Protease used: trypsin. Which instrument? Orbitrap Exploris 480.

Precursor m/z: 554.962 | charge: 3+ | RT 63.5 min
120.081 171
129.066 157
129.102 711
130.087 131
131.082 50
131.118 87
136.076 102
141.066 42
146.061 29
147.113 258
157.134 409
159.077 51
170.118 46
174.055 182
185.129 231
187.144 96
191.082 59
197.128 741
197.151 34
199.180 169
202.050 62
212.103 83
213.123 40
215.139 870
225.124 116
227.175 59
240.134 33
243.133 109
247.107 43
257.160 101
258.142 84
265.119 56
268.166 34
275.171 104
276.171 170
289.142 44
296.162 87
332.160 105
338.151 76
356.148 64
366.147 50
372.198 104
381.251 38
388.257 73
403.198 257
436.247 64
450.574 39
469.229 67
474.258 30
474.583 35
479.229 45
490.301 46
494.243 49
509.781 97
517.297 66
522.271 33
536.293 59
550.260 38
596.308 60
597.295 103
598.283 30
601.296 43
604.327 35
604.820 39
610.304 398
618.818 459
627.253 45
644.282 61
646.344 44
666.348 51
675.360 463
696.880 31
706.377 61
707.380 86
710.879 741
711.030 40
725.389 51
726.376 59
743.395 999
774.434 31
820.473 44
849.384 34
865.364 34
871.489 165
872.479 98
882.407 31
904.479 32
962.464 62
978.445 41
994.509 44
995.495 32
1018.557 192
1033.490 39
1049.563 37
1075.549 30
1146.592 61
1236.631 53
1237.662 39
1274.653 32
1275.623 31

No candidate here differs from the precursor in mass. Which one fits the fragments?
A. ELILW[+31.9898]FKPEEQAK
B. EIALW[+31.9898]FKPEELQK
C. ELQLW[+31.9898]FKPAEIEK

B
A count of matched b and y ions gives 3 for A, 18 for B and 4 for C.

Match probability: 90%
Assignments:
m/z 120.081: imm(F)
m/z 129.102: y1-H2O
m/z 130.087: y1-NH3
m/z 147.113: y1
m/z 157.134: internal IA-CO
m/z 185.129: internal IA
m/z 215.139: a2
m/z 225.124: b2-H2O
m/z 243.133: b2
m/z 257.160: y2-H2O
m/z 258.142: y2-NH3
m/z 275.171: y2
m/z 276.171: internal FK
m/z 296.162: b3-H2O
m/z 332.160: internal LW[+31.9898]
m/z 338.151: internal W[+31.9898]F-CO
m/z 356.148: internal PEE
m/z 366.147: internal W[+31.9898]F
m/z 372.198: y6²⁺
m/z 388.257: y3
m/z 403.198: internal ALW[+31.9898]
m/z 436.247: y7²⁺
m/z 450.574: y10³⁺
m/z 469.229: internal PEEL
m/z 474.258: y11³⁺
m/z 479.229: internal LW[+31.9898]F
m/z 494.243: internal W[+31.9898]FK
m/z 509.781: y8²⁺
m/z 517.297: y4
m/z 610.304: y9-NH3²⁺
m/z 618.818: y9²⁺
m/z 646.344: y5
m/z 666.348: y10-H2O²⁺
m/z 675.360: y10²⁺
m/z 710.879: y11²⁺
m/z 725.389: y6-H2O
m/z 726.376: y6-NH3
m/z 743.395: y6
m/z 871.489: y7
m/z 1018.557: y8
m/z 1146.592: b9
m/z 1236.631: y9
m/z 1275.623: b10